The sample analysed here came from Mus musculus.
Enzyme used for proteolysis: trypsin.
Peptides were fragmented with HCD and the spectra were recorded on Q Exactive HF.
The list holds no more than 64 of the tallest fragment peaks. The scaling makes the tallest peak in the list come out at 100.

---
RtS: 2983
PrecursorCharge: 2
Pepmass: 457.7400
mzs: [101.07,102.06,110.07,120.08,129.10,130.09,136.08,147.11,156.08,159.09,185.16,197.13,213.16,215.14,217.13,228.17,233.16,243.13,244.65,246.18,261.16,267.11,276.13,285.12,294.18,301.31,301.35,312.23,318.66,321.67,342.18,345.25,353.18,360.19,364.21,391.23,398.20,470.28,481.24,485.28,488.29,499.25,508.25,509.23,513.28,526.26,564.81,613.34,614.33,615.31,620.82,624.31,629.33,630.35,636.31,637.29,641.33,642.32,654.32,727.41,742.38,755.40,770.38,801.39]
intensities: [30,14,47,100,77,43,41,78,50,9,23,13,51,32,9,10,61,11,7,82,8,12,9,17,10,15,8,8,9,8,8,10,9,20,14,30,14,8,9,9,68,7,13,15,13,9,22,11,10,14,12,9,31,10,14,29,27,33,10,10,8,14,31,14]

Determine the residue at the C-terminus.
Histidine, i.e. H.

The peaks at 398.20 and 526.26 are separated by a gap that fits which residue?
Difference 128.06, in line with glutamine (Q) (residue mass 128.06).

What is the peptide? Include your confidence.
LFQQLEH (high, 99%)

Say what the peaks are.
immonium Q = 101.07, immonium E = 102.06, immonium H = 110.07, immonium F = 120.08, y1+ = 156.08, a2+ = 233.16, b2+ = 261.16, y2-H2O+ = 267.11, y2+ = 285.12, y5-H2O++ = 318.66, y3+ = 398.20, y4-H2O+ = 508.25, y4-NH3+ = 509.23, y4+ = 526.26, b5-NH3+ = 613.34, y5-H2O+ = 636.31, y5-NH3+ = 637.29, y5+ = 654.32, b6-NH3+ = 742.38, y6+ = 801.39

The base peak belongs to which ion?
The peak at m/z 120.08 is the ion immonium F, which here means the immonium ion of phenylalanine.